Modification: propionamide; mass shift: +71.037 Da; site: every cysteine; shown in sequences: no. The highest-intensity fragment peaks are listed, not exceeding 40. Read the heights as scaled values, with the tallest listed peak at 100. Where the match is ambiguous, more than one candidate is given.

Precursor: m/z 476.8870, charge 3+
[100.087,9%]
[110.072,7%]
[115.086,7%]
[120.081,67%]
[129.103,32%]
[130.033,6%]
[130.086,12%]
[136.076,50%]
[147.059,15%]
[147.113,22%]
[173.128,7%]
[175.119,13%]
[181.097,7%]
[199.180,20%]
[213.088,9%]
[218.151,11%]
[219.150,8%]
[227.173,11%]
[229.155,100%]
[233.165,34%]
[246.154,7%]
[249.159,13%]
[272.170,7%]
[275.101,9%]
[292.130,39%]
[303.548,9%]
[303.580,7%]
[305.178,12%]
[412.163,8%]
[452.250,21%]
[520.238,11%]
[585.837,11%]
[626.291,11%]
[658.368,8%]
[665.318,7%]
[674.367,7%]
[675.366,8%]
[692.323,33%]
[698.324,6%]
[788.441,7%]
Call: YQIDPDACFSAK
How sure: 99%
Modifications: only the fixed ones; Formula: C63H93N15O21S; Precursor mass error: +0.0 ppm; Matched intensity: 43%; Cleavages seen: 7 of 11; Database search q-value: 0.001; Source protein: Non-selective voltage-gated ion channel VDAC1 (VDAC1, P45879); Protein's organism: Bos taurus; Neutral mass: 1427.639 Da
Fragment matches: {"Imm-F": 120.081, "y1-H2O": 129.103, "y1-NH3": 130.086, "Imm-Y": 136.076, "y1": 147.113, "y2": 218.151, "b2-NH3": 275.101, "b2": 292.130, "y3": 305.178, "y4": 452.250, "b4": 520.238, "y5": 626.291}

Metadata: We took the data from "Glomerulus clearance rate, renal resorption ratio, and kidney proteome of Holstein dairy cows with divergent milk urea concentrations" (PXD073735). The sample was obtained from Bos taurus. Sample conditions: strain: German Holstein; material: kidney cortex and medulla; medium: total mixed ration, 15% crude protein. Proteolysis: trypsin. Spectra from Q Exactive HF.